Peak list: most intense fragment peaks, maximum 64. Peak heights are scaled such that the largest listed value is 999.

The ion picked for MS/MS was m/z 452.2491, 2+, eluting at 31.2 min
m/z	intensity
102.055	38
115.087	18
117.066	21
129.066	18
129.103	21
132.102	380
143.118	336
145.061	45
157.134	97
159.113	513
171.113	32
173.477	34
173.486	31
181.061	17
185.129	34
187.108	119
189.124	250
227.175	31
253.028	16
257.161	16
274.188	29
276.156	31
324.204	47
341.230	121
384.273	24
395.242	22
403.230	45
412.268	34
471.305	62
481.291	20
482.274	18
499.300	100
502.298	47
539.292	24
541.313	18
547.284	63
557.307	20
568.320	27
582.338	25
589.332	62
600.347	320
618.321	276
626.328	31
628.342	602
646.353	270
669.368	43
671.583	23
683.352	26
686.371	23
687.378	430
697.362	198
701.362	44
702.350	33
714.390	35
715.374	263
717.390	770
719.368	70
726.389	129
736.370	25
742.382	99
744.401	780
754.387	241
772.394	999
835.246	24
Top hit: ALRASESGI - almost certain
Theoretical neutral mass: 902.4821 Da | Matched intensity: 61% | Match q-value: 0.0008 | Taxon: Homo sapiens | Measured neutral mass: 902.484 Da | Residues the ladder does not order: A1-L2
Ions assigned:
mz,ion
102.055,imm(E)
117.066,int SG-CO
132.102,y1
145.061,int SG
157.134,a2
171.113,y2-H2O
185.129,b2
189.124,y2
276.156,y3
324.204,b3-NH3
341.230,b3
384.273,a4
395.242,b4-NH3
412.268,b4
471.305,a5
481.291,b5-H2O
482.274,b5-NH3
499.300,b5
600.347,a6
628.342,b6
687.378,a7
697.362,b7-H2O
701.362,y7-H2O
715.374,b7
719.368,y7
744.401,a8
754.387,b8-H2O
772.394,b8
Looks chimeric with: SVAGSVERV (2+, m/z 452.25): b2 187.108, y2 274.188, y3 403.230, y4 502.298, y5 589.332, y6 646.353, y7 717.390

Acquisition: The sample analysed here came from Homo sapiens. Conditions of this sample: run type: fraction series; strain: SK-N-MC expressing HLA-A*02:01; material: cells; health: Ewing sarcoma; treatment: untreated; extract: HLA class I peptides (bb7.2 immunoprecipitation); fraction: 1. Sample preparation did not include digestion with a protease. Acquisition instrument: Orbitrap Fusion.